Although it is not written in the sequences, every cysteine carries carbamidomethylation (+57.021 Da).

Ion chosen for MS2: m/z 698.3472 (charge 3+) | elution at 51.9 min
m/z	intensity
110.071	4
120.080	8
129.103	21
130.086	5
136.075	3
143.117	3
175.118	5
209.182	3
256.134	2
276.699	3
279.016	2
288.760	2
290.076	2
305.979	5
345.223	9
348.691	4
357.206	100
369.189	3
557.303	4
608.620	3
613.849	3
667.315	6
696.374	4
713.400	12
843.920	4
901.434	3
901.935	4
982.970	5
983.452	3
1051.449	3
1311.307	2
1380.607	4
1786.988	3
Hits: {"KYDNCWLALTDPRDVAR": 0.99}
Mods: only the fixed ones | Elemental formula: C91H141N27O28S | Calculated mass: 2092.0160 Da | Protein's organism: Homo sapiens | Measured neutral mass: 2092.020 Da
Matched peaks:
| m/z | ion |
|---|---|
| 175.118 | y1 |
| 345.223 | y3 |
| 713.400 | y6 |
| 357.206 | y6(2+) |
| 557.303 | y10(2+) |
| 613.849 | y11(2+) |
| 843.920 | y14(2+) |
| 901.434 | y15(2+) |
| 982.970 | y16(2+) |
| 1051.449 | b8 |
| 1380.607 | b11 |
| 696.374 | y6-NH3 |
| 348.691 | y6-NH3(2+) |
| 369.189 | DPR internal |
| 136.075 | immonium Y |
| 901.935 | y15(2+) M+1 |

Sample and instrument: Sample: Homo sapiens. Recorded for this sample: run type: fraction series; material: kidney cortex biopsy, pooled; fraction: gel slice 11. For digestion, trypsin was used. The instrument used was Q Exactive HF.